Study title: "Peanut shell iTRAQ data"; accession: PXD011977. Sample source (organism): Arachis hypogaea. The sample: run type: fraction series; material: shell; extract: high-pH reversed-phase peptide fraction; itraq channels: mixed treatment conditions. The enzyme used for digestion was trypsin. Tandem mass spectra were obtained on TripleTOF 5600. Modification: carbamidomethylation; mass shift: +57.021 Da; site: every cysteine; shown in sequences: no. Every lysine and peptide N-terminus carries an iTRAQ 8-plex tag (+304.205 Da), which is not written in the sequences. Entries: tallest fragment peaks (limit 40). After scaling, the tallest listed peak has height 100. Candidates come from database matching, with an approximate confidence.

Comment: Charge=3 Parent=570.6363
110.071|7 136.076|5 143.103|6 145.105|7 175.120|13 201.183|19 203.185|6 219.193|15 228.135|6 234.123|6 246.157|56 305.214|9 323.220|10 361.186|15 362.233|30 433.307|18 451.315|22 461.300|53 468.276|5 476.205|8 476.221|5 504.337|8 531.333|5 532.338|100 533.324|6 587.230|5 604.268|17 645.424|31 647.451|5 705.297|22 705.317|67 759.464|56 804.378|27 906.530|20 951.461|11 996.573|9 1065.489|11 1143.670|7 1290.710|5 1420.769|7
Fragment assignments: 175.120 -> y1, 246.157 -> y2, 361.186 -> y3, 476.205 -> y4, 604.268 -> y5, 705.317 -> y6, 804.378 -> y7, 951.461 -> y8, 1065.489 -> y9, 362.233 -> b1, 461.300 -> b2, 532.338 -> b3, 645.424 -> b4, 759.464 -> b5, 906.530 -> b6, 433.307 -> a2, 504.337 -> a3, 228.135 -> internal-IN, 305.214 -> tag ion
Candidates:
1. GVAINFVTQDDAR	confident
Monoisotopic mass: 1708.9051 Da
Precursor error: -10.5 ppm
Bonds covered: 12 of 12
Residues whose order the peaks leave open: none